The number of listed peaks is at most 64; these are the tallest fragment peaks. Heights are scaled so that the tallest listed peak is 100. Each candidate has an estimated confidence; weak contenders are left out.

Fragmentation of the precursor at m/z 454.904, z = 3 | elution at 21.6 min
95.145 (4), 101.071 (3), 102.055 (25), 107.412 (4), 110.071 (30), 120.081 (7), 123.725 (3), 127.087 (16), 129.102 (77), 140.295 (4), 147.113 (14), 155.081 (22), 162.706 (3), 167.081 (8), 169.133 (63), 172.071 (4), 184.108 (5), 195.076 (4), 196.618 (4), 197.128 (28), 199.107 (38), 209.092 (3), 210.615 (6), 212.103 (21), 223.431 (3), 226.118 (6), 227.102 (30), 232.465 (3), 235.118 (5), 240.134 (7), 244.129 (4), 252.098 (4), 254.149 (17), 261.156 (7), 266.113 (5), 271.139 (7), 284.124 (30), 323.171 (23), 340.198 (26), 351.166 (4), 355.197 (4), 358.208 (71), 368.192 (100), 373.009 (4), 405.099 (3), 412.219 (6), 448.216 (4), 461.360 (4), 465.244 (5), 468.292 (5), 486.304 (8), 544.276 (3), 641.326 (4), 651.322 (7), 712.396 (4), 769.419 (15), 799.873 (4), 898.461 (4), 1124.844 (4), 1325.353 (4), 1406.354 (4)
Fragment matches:
147.11  y1 +K
261.16  y2 +N
358.21  y3 +P
486.30  y4 +K
712.40  y6 +PE
769.42  y7 +G
898.46  y8 +E
197.13  b2 +PV
254.15  b3 +G
368.19  b4 +N
465.24  b5 +P
129.10  y1-H2O
244.13  y2-NH3
340.20  y3-H2O
468.29  y4-H2O
351.17  b4-NH3
448.22  b5-NH3
169.13  a2
127.09  GP-CO internal
155.08  GP internal
172.07  GN internal
184.11  NP-CO internal
199.11  PE-CO internal
209.09  PE-H2O internal
212.10  NP internal
227.10  PE internal
266.11  PEG-H2O internal
271.14  VGN internal
284.12  PEG internal
355.20  PEK internal
412.22  GPEK internal
102.06  immonium E
Putative peptide: PVGNPEGPEKPNK
Estimated probability: 99%
Modified residues: none; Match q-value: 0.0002; Protein: Fructose-bisphosphate aldolase (FBA1, P14540); Residues: 314-326; Neutral mass: 1361.690 Da; Specificity: one end was not made by the enzyme; Order not fixed by the main ion series: P1-V2, P8-E9

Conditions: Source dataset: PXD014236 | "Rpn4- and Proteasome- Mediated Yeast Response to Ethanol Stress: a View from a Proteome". Organism: Saccharomyces cerevisiae. Cells lysed by sonication in ProteaseMAX, reduced, alkylated, trypsin digested, desalted on Oasis HLB. Nano LC C18 (120 min gradient) on Q Exactive HF, DDA top 15. Conditions of this sample: medium: YPD. The peptides come from proteins digested with trypsin. Instrument = Q Exactive HF.